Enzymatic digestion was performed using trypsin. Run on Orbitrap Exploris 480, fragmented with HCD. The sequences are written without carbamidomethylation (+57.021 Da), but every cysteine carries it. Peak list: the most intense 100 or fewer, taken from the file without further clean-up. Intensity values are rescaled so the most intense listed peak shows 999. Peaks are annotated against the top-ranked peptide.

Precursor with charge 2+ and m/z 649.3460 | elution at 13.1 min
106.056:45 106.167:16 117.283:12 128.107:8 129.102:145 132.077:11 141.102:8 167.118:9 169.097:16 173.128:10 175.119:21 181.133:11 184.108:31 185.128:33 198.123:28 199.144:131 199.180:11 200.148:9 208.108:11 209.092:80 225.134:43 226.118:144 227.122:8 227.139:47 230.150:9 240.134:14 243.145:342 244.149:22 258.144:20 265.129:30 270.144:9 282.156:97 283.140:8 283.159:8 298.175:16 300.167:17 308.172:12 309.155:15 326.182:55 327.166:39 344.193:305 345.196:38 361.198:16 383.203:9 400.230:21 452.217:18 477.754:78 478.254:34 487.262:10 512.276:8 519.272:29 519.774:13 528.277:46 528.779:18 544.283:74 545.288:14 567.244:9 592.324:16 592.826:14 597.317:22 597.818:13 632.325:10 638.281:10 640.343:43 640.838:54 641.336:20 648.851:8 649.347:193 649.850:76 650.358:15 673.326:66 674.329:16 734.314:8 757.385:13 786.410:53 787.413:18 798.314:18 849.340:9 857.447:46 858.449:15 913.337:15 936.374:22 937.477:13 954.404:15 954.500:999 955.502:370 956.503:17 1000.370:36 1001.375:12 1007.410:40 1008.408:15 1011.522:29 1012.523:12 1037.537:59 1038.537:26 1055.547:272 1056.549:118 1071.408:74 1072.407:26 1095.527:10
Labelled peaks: 141.102 int PA-CO; 169.097 int PA; 175.119 y1; 185.128 int AL; 225.134 b2-H2O; 226.118 b2-NH3; 227.122 b2-NH3 isotope; 230.150 int KT; 243.145 b2; 244.149 b2 isotope; 270.144 int TPA; 326.182 b3-H2O; 327.166 b3-NH3; 344.193 b3; 345.196 b3 isotope; 383.203 y3-NH3; 400.230 y3; 477.754 y9(2+); 478.254 y9(2+) isotope; 487.262 y4; 519.272 y10-H2O(2+); 519.774 y10-H2O(2+) isotope; 528.277 y10(2+); 528.779 y10(2+) isotope; 544.283 y5; 545.288 y5 isotope; 592.324 y11(2+); 592.826 y11(2+) isotope; 640.343 parent-H2O(2+); 640.838 parent-NH3(2+); 641.336 parent-NH3(2+) isotope; 649.347 parent(2+); 649.850 parent(2+) isotope; 673.326 y6; 674.329 y6 isotope; 786.410 y7; 787.413 y7 isotope; 857.447 y8; 858.449 y8 isotope; 937.477 y9-NH3; 954.500 y9; 955.502 y9 isotope; 956.503 y9 2nd isotope; 1037.537 y10-H2O; 1038.537 y10-H2O isotope; 1055.547 y10; 1056.549 y10 isotope
Proposed sequence: NKTPALEGSPQR (almost certain, 99%)
Precursor mass error: -0.9 ppm
Backbone bonds with an ion: 10 of 11
Protein: Small ribosomal subunit protein uS12 (rpsL, A0A2A2UIQ4)
Protein positions: 19-30
Precursor neutral mass: 1296.677 Da
Stretches of unproven order: P10-Q11